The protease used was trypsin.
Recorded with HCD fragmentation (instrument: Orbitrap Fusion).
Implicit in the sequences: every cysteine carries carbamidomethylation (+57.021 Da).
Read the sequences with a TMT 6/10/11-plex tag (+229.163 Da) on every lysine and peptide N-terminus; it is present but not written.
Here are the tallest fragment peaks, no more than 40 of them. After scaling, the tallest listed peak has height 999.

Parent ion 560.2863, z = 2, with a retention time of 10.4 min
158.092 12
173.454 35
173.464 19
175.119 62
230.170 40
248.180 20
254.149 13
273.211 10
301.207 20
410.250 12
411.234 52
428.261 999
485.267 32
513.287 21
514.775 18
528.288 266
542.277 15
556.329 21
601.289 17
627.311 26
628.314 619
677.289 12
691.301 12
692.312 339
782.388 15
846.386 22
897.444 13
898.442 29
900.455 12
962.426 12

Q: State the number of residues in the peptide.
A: 8 amino acid residues.

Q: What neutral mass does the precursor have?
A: Applying (m/z − 1.00728) × 2 yields 1118.558 Da.

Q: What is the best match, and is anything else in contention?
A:
- AM[Oxidation]EDPGVR	confident, 98%

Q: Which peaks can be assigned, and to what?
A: y4 428.261, b4-CH4SO 628.314, b4 692.312, p-CH4SO^2 528.288, y1 175.119, y4-NH3 411.234, intact tag 230.170, b6 846.386, b3-CH4SO 513.287, b1 301.207, b6-CH4SO 782.388, internal PGV 254.149, y4-H2O 410.250, y1-NH3 158.092, a1 273.211